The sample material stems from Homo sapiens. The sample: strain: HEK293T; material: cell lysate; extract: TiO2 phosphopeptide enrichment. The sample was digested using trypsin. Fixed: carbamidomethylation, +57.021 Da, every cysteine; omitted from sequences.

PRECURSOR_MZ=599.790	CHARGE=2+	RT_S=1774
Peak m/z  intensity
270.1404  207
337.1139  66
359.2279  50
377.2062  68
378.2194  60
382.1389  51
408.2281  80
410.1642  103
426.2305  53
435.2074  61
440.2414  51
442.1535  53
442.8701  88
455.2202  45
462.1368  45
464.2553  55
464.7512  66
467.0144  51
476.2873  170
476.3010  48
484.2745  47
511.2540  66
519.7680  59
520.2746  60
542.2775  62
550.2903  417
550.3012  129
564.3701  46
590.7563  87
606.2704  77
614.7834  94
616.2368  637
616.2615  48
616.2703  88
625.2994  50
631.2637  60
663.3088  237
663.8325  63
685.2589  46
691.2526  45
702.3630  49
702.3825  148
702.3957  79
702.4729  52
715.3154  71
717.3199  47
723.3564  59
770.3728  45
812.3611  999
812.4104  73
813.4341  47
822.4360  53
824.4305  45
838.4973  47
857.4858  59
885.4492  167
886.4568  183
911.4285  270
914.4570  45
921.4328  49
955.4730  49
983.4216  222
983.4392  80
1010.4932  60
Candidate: STVVPVPY[+79.9663]EK
How sure: high
Mods: phosphorylation on Y8
Explained intensity: 33%
From protein: General transcription factor II-I (GTF2I, P78347)
Taxon: Homo sapiens
Peak labels:
ion	m/z
b3-H2O	270.14
b5	484.27
y4	616.24
y5	715.32
y6	812.36
y7	911.43
y8	1010.49